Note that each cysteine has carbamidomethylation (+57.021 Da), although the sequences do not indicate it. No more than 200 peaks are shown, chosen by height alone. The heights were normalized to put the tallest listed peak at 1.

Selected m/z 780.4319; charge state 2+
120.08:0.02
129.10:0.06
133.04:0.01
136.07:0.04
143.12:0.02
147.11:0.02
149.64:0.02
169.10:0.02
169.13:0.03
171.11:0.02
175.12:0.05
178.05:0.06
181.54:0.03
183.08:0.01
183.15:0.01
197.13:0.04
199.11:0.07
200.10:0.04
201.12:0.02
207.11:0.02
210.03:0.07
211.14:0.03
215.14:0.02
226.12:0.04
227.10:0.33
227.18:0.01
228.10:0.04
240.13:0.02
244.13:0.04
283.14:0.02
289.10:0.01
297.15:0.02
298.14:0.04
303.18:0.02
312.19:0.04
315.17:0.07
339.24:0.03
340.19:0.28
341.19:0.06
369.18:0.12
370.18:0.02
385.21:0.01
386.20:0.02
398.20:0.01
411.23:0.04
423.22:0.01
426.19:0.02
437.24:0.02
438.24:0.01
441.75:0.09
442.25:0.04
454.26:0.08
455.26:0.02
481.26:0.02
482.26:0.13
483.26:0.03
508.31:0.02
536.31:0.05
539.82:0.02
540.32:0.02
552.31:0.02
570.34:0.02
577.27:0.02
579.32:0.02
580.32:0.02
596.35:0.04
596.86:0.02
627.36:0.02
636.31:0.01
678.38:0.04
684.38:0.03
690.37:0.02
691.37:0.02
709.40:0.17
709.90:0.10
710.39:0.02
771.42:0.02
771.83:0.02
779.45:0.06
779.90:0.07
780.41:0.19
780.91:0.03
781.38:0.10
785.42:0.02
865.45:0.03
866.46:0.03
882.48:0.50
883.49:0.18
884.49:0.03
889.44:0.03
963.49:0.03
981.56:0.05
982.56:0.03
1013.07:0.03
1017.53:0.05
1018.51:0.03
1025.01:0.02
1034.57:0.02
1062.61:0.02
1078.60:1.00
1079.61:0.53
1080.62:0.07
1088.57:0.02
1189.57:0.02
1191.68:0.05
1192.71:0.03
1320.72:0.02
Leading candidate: AAPELPVPTGGPAVGAR (99%)
Elemental formula: C69H114N20O21
Theoretical neutral mass: 1558.8467 Da
Share of listed intensity explained: 73%
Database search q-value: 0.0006
Cleavage: one end was not made by the enzyme
Ions assigned:
- internal-AP, 169.10
- internal-PV-CO, 169.13
- internal-AV, 171.11
- y1, 175.12
- internal-LP-CO, 183.15
- internal-PV, 197.13
- internal-PT, 199.11
- internal-LP, 211.14
- internal-GPA, 226.12
- internal-PE, 227.10
- internal-PE 13C, 228.10
- b3, 240.13
- internal-GGPA, 283.14
- internal-APE, 298.14
- y3, 303.18
- internal-PEL, 340.19
- internal-PEL 13C, 341.19
- b4, 369.18
- b4 13C, 370.18
- internal-APEL, 411.23
- internal-PELP, 437.24
- internal-PELP 13C, 438.24
- y10(2+), 441.75
- y10(2+) 13C, 442.25
- a5, 454.26
- a5 13C, 455.26
- b5, 482.26
- internal-PELPV, 536.31
- y12(2+), 539.82
- y12(2+) 13C, 540.32
- y6, 570.34
- b6, 579.32
- y13(2+), 596.35
- y7, 627.36
- b7, 678.38
- y8, 684.38
- y15(2+), 709.40
- y15(2+) 13C, 709.90
- parent-H2O(2+), 771.42
- y9, 785.42
- y10-NH3, 865.45
- y10-NH3 13C, 866.46
- y10, 882.48
- y10 13C, 883.49
- y10 13C2, 884.49
- y11, 981.56
- y11 13C, 982.56
- y12, 1078.60
- y12 13C, 1079.61
- y12 13C2, 1080.62
- y13, 1191.68
- y14, 1320.72

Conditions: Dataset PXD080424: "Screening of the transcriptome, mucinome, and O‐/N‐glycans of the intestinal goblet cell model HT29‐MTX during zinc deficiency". Sample organism: Homo sapiens. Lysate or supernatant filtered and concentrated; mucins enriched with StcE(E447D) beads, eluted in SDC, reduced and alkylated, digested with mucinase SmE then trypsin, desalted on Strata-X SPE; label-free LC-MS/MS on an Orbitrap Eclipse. The sample was digested using trypsin. The instrument in this experiment was Orbitrap Eclipse; ions were fragmented by HCD.